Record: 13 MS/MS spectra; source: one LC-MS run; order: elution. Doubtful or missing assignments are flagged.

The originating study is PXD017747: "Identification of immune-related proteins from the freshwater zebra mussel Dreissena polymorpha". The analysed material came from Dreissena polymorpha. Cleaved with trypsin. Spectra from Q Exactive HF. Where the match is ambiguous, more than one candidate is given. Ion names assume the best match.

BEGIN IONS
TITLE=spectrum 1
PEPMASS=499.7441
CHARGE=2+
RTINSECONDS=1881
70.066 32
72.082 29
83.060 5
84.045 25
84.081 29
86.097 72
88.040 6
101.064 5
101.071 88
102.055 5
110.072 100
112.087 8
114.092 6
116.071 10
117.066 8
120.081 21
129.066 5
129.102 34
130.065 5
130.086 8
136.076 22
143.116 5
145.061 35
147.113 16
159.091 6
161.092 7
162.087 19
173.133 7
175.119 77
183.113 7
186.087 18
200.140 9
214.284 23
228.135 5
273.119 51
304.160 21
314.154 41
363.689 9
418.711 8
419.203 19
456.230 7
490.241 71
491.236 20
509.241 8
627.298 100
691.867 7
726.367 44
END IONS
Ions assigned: y1 at 175.119 | y2 at 304.160 | y3 at 490.241 | y4 at 627.298 | y4^2 at 314.154 | y5 at 726.367 | y5^2 at 363.689 | y7^2 at 456.230 | b2 at 145.061 | b3 at 273.119 | b5 at 509.241 | y6-18^2 at 418.711 | y6-17^2 at 419.203 | a2 at 117.066 | parent-17^2 at 491.236 | internal GQ at 186.087 | internal QV-28 at 200.140 | internal QV at 228.135 | V immonium at 72.082 | E-18 immonium at 84.045 | Q immonium at 101.071 | E immonium at 102.055 | H immonium at 110.072 | R-17 immonium at 112.087 | W immonium at 159.091
Peptide matches:
1. SGQVHWER, probability 99%

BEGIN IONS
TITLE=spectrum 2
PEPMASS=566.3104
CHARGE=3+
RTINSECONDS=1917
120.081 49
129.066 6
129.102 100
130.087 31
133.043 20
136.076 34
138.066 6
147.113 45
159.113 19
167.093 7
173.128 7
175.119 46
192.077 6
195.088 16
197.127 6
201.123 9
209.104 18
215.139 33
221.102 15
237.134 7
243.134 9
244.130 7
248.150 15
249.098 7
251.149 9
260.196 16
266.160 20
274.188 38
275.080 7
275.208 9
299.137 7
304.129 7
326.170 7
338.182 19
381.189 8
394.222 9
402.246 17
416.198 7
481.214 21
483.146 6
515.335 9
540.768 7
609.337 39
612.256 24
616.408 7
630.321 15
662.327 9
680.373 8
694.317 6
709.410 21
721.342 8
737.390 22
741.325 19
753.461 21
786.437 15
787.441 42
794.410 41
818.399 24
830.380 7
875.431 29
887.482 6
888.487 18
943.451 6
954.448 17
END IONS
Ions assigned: y1 at 147.113 | y2 at 260.196 | y6 at 616.408 | y7 at 753.461 | b2 at 266.160 | b7 at 830.380 | b8 at 943.451 | b9^2 at 540.768 | b12^2 at 662.327 | y1-18 at 129.102 | y1-17 at 130.087 | b2-18 at 248.150 | Y immonium at 136.076
Peptide matches:
1. HKYSANEIHTAALLK isolated at M+1, probability 99%

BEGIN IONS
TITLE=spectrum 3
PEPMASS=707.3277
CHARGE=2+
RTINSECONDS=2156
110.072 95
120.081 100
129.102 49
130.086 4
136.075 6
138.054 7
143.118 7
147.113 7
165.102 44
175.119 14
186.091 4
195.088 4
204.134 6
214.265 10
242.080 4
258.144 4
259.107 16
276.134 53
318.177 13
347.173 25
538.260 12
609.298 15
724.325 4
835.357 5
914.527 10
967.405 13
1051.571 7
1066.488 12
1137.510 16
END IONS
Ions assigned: y1 at 147.113 | y2 at 204.134 | y3 at 318.177 | y5 at 538.260 | y6 at 609.298 | y7 at 724.325 | y9 at 967.405 | y10 at 1066.488 | y11 at 1137.510 | b2 at 276.134 | b3 at 347.173 | y1-18 at 129.102 | y1-17 at 130.086 | y8-17 at 835.357 | b2-17 at 259.107 | F immonium at 120.081 | Y immonium at 136.075
Peptide matches:
1. FQAVDQDAGYNGK isolated at M+1, probability 99%

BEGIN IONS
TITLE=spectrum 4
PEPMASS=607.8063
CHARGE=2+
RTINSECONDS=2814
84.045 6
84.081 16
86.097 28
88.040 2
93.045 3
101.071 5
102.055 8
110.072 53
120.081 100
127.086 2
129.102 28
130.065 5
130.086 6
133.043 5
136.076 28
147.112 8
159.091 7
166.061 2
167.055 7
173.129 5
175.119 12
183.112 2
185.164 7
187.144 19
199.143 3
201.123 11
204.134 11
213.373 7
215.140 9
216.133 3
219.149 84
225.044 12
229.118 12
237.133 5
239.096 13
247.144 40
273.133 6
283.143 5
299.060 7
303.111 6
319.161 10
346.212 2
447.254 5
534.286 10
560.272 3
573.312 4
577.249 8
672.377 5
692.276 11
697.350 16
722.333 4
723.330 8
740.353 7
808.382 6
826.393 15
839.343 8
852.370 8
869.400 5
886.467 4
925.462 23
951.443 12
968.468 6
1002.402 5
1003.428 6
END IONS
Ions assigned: none
Peptide matches: none found

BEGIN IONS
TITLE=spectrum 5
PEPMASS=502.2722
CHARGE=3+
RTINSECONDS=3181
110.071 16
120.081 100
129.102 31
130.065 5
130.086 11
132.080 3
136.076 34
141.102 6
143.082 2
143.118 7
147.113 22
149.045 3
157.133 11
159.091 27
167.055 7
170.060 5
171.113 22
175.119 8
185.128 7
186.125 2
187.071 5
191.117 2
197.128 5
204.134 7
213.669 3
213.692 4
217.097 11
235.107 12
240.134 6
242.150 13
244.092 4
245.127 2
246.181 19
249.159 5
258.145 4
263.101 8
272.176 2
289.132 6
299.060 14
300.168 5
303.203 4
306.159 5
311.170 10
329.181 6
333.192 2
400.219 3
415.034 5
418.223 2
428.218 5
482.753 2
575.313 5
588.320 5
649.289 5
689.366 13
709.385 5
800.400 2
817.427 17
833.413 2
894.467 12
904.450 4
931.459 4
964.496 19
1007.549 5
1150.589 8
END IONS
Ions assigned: y1 at 175.119 | y4 at 588.320 | y5 at 689.366 | y6 at 817.427 | y7 at 964.496 | y7^2 at 482.753 | b2 at 171.113 | b3 at 242.150 | y6-17 at 800.400 | a2 at 143.118 | internal AI-28 at 157.133 | internal AI at 185.128 | internal IW-28 at 272.176 | internal IW at 300.168 | F immonium at 120.081 | W immonium at 159.091
Peptide matches:
1. LGAIWFQTNK(cam)NR, probability 70%
2. another sequence or form, probability 30%

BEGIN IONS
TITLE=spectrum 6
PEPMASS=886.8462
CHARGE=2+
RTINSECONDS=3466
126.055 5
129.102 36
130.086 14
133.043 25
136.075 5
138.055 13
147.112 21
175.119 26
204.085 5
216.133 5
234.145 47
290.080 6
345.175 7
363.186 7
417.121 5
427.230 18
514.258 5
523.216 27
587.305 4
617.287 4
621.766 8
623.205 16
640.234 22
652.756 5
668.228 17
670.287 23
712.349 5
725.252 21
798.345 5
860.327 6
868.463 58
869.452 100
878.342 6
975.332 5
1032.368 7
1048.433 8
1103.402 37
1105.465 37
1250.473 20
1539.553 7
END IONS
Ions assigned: y1 at 147.112 | y2 at 234.145 | y3 at 363.186 | y4 at 523.216 | y5 at 670.287 | y7 at 798.345 | y9 at 1048.433 | y10 at 1105.465 | y11^2 at 621.766 | b3 at 417.121 | b5 at 668.228 | b6 at 725.252 | b8 at 975.332 | b9 at 1032.368 | b10 at 1103.402 | b11 at 1250.473 | b13 at 1539.553 | y1-18 at 129.102 | y1-17 at 130.086 | y2-18 at 216.133 | y3-18 at 345.175 | a5 at 640.234 | parent-17^2 at 878.342 | internal C(cam)E at 290.080 | C(cam) immonium at 133.043 | Y immonium at 136.075
Peptide matches:
1. C(pyrocam)LC(cam)NHGYSGAFC(cam)ESK, probability 75%
2. another sequence or form, probability 25%

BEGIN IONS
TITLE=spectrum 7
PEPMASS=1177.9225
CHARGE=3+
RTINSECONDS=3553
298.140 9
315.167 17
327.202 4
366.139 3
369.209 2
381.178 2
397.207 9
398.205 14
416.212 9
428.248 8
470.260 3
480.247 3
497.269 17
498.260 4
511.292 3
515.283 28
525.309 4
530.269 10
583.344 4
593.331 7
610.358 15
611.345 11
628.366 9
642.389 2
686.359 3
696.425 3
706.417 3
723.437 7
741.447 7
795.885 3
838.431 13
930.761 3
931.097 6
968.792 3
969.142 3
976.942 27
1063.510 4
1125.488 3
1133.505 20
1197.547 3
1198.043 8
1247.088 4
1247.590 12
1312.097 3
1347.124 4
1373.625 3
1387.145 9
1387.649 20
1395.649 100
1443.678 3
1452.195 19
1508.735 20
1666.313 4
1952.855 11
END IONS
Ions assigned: y5 at 530.269 | y6 at 686.359 | y14^2 at 795.885 | y17 at 1952.855 | y17^2 at 976.942 | y20^2 at 1133.505 | y21^2 at 1197.547 | y22^2 at 1247.088 | y24^2 at 1347.124 | y25^2 at 1395.649 | y26^2 at 1452.195 | y27^2 at 1508.735 | b4 at 416.212 | b5 at 515.283 | b6 at 628.366 | b7 at 741.447 | y25-17^2 at 1387.145 | y26-17^2 at 1443.678 | b4-18 at 398.205 | b5-18 at 497.269 | b5-17 at 498.260 | b6-18 at 610.358 | b6-17 at 611.345 | b7-18 at 723.437 | internal PAE at 298.140 | internal VTN at 315.167 | internal NVL at 327.202 | internal PAEV at 397.207 | internal TNVL at 428.248 | y21^2 M+1 at 1198.043 | y22^2 M+1 at 1247.590 | y25-17^2 M+1 at 1387.649
Peptide matches:
1. TVTNVLLPAEVKPTDTC(cam)TPC(cam)YVAGQERPGNSR isolated at M+1, probability 90%

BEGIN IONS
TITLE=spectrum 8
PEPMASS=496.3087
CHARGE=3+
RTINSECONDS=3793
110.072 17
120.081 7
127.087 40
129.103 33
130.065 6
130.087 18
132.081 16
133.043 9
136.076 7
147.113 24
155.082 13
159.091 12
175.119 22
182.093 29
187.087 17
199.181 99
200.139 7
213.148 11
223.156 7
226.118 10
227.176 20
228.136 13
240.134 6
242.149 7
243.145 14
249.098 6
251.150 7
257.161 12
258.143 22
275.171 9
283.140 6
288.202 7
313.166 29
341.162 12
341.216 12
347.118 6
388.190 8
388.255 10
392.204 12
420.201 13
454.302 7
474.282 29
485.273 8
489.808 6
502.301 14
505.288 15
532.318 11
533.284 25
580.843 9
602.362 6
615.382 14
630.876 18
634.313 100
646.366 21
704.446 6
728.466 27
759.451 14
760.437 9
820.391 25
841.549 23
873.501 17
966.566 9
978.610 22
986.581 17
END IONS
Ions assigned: y1 at 147.113 | y2 at 275.171 | y3 at 388.255 | y4 at 502.301 | y5 at 615.382 | y6 at 728.466 | y7 at 841.549 | y8 at 978.610 | y8^2 at 489.808 | y10^2 at 602.362 | y11^2 at 630.876 | b2 at 227.176 | b6 at 646.366 | b7 at 759.451 | y1-18 at 129.103 | y1-17 at 130.087 | y2-18 at 257.161 | y2-17 at 258.143 | y4-17 at 485.273 | a2 at 199.181 | internal GPQ at 283.140 | internal LLN at 341.216 | internal GPQH at 420.201 | internal ILLN at 454.302 | H immonium at 110.072
Peptide matches:
1. IIGPQHILLNLQK, probability 75%
2. another sequence or form, probability 25%

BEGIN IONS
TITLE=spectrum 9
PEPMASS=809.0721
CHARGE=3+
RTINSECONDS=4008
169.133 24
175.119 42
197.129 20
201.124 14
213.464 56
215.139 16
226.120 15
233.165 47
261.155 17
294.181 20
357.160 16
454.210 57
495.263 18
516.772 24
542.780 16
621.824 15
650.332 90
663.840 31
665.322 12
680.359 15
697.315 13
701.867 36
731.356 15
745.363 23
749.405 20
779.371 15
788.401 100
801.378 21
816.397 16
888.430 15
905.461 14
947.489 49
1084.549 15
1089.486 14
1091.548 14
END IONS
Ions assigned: y2 at 294.181 | y3 at 454.210 | y5 at 650.332 | y6 at 749.405 | b8 at 947.489 | b9 at 1084.549 | b9^2 at 542.780 | b11^2 at 663.840 | b12^2 at 745.363 | internal PVC(cam) at 357.160
Peptide matches:
1. QSGRLEIYHQNYWVPVC(cam)FK isolated at M+1, probability 90%

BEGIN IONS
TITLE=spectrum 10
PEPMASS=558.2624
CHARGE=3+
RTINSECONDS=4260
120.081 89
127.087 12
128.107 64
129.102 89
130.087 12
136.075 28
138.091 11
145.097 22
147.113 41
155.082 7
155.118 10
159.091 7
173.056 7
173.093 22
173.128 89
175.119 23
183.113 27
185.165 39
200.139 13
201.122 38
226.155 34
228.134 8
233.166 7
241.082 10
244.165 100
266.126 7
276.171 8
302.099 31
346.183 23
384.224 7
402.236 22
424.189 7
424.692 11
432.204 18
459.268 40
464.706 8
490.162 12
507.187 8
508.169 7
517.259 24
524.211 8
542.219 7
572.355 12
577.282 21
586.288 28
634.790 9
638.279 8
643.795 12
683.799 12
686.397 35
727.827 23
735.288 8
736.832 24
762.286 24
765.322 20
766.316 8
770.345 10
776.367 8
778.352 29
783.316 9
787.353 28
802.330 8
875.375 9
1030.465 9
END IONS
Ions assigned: y1 at 147.113 | y2 at 244.165 | y4 at 402.236 | y5 at 517.259 | y7 at 783.316 | y10^2 at 586.288 | y11^2 at 643.795 | y13^2 at 736.832 | y14^2 at 787.353 | b2 at 201.122 | y1-18 at 129.102 | y1-17 at 130.087 | y2-18 at 226.155 | y4-18 at 384.224 | y10-18^2 at 577.282 | y11-18^2 at 634.790 | y13-18^2 at 727.827 | y14-18^2 at 778.352 | b2-18 at 183.113 | a2 at 173.128 | internal TA-28 at 145.097 | internal TA-18 at 155.082 | internal TA at 173.093 | internal FK at 276.171 | internal ADD at 302.099 | F immonium at 120.081
Peptide matches:
1. VTADDLFKDIDASPK plus a calcium ion in place of two protons (+37.947 Da), site not determined, probability 90%

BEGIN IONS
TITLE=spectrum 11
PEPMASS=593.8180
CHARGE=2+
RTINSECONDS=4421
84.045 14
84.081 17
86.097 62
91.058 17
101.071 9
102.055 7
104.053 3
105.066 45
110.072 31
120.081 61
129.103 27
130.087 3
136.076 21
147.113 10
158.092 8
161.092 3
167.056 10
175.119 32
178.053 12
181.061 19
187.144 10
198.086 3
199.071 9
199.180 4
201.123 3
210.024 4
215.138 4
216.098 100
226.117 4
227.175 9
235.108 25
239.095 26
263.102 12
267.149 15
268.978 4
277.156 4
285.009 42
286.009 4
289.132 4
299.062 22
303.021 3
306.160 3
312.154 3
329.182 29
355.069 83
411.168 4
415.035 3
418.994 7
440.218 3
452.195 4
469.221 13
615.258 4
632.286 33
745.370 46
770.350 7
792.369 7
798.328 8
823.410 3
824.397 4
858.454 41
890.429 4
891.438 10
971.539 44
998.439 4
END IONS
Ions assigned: y1 at 175.119 | y2 at 306.160 | y3 at 469.221 | y4 at 632.286 | y5 at 745.370 | y6 at 858.454 | y7 at 971.539 | b2 at 216.098 | b3 at 329.182 | y1-17 at 158.092 | y2-17 at 289.132 | y3-17 at 452.195 | y4-17 at 615.258 | b2-18 at 198.086 | b2-17 at 199.071 | b3-17 at 312.154 | internal LL-28 at 199.180 | internal LL at 227.175 | internal LY at 277.156 | internal LYY at 440.218 | Q-17 immonium at 84.045 | L/I immonium at 86.097 | Q immonium at 101.071 | M immonium at 104.053 | Y immonium at 136.076
Peptide matches:
1. SQLLLYYMR, probability 99%

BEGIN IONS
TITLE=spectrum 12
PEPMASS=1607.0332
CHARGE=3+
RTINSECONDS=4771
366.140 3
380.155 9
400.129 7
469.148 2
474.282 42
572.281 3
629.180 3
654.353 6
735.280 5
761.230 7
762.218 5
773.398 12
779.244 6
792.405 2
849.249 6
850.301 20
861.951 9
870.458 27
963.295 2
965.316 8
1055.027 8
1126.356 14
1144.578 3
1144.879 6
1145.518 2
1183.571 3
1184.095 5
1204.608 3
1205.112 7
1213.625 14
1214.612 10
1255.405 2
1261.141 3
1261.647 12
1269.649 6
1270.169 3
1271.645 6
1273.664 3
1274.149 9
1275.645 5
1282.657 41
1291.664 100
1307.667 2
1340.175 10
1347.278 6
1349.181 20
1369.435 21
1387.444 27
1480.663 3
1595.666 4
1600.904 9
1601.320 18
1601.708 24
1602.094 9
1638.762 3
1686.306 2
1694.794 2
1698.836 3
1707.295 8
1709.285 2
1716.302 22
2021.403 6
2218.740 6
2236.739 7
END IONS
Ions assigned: y3 at 474.282 | y6 at 773.398 | y10^2 at 654.353 | y12^2 at 792.405 | y13^2 at 870.458 | y21^2 at 1291.664 | y22^2 at 1349.181 | y28^2 at 1716.302 | b7 at 779.244 | b12 at 1387.444 | b19 at 2236.739 | y4-17 at 572.281 | y13-17^2 at 861.951 | y19-17^2 at 1184.095 | y21-18^2 at 1282.657 | y22-18^2 at 1340.175 | y28-18^2 at 1707.295 | b4-17 at 400.129 | b7-18 at 761.230 | b7-17 at 762.218 | b8-17 at 849.249 | b9-17 at 963.295 | b10-17 at 1126.356 | b11-17 at 1255.405 | b12-18 at 1369.435 | b19-18 at 2218.740 | internal PFC(cam)QSD at 735.280
Peptide matches:
1. QGAC(cam)SC(cam)DSNYEDPFC(cam)QSDDPTPYGIVDRFEQLHRPSDLWR isolated at M+1, probability 60%
2. another sequence or form, probability 40%

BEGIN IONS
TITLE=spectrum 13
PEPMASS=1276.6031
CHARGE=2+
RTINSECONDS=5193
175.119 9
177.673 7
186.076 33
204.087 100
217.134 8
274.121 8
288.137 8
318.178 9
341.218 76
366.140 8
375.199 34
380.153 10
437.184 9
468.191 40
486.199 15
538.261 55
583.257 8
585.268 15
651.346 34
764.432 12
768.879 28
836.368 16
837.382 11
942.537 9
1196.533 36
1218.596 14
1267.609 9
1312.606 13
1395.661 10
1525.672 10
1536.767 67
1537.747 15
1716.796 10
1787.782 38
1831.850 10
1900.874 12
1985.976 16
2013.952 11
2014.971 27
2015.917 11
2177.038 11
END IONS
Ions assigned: y3 at 318.178 | y4 at 375.199 | y5 at 538.261 | y6 at 651.346 | y7 at 764.432 | y22^2 at 1218.596 | b7 at 836.368 | b16 at 1787.782 | b17 at 1900.874 | b18 at 2013.952 | b19 at 2177.038 | parent-17^2 at 1267.609 | b18 M+1 at 2014.971
Peptide matches:
1. DC(cam)SIFGRPYLGGAMFDIIYGGNK isolated at M+1, probability 40%
2. another sequence or form, probability 60%